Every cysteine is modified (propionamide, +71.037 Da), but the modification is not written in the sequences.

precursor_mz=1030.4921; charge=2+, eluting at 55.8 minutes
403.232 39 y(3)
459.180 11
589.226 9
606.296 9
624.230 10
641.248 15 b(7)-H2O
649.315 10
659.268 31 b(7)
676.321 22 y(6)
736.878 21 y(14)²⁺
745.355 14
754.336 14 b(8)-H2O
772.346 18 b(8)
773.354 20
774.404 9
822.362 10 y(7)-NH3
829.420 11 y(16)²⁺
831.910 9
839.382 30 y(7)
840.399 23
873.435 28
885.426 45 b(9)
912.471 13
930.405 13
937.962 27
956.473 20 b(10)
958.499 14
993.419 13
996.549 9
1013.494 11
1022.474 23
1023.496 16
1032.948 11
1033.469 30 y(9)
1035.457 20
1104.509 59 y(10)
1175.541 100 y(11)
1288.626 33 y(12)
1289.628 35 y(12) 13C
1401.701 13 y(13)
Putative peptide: ADESGQALLAAGHYASDEVR [99%]
Molecular formula: C86H134N26O33; Intensity explained: 63%; Backbone bonds with an ion: 10 of 19; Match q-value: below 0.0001; Protein: Spectrin alpha chain, non-erythrocytic 1 (SPTAN1, Q13813); Residues: 420-439; Taxon: Homo sapiens; Observed mass: 2058.970 Da; Peptide ends: one end was not made by the enzyme; Residues the ladder does not order: A1-S4, G5-Q6, G12-H13, A15-D17, E18-R20

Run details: The sample was prepared from Homo sapiens. Experimental condition: material: cerebral cortex; clinical group: Alzheimer disease; extract: sarkosyl-insoluble fraction. Digestion was done with trypsin. Acquired on timsTOF Pro.